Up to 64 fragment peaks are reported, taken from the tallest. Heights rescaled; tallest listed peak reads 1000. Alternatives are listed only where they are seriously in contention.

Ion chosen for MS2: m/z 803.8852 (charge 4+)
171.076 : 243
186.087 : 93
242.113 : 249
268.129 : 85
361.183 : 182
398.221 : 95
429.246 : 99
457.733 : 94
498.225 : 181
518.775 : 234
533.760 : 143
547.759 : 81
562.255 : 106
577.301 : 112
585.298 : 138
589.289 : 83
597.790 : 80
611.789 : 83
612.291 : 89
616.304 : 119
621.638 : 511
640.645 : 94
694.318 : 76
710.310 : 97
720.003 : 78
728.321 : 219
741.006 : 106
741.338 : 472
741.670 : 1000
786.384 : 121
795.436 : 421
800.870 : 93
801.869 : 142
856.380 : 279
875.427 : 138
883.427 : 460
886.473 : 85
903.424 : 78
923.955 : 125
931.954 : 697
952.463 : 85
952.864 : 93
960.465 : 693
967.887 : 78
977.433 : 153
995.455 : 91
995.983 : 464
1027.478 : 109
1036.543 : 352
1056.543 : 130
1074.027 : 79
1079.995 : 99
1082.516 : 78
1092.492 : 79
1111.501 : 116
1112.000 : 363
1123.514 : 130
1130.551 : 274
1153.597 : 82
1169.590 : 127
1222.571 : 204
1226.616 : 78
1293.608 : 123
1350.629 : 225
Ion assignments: y20^2 at 931.954, y21^2 at 960.465, y20^3 at 621.638, y22^2 at 995.983, y19^2 at 883.427, b10 at 856.380, y25^2 at 1130.551, b3 at 242.113, internal P[Oxidation]G at 171.076, b16 at 1350.629, b14 at 1222.571, y3 at 361.183, y11^2 at 585.298, y10 at 1056.543, y11 at 1169.590, b15 at 1293.608, y26^3 at 786.384, b13^2 at 562.255, y21^3 at 640.645, b19-NH3^2 at 800.870, internal QG at 186.087, b14^2 13C at 612.291, y8 at 886.473, internal GPP[Oxidation] at 268.129, y19^3 at 589.289, b14^2 at 611.789, y24^2 at 1074.027, y12 at 1226.616
What it could be: {"GAP[Oxidation]GEKGEGGPP[Oxidation]GVAGPP[Oxidation]GGSGPAGP[Oxidation]P[Oxidation]GP[Oxidation]QGVKGER": "30%", "other": "70%"}
Measured neutral mass: 3211.512 Da

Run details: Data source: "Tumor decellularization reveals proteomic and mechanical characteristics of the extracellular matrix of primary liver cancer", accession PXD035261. Derived from Homo sapiens. The proteins underwent trypsin digestion. Peptides were fragmented with HCD and the spectra were recorded on Orbitrap Fusion Lumos.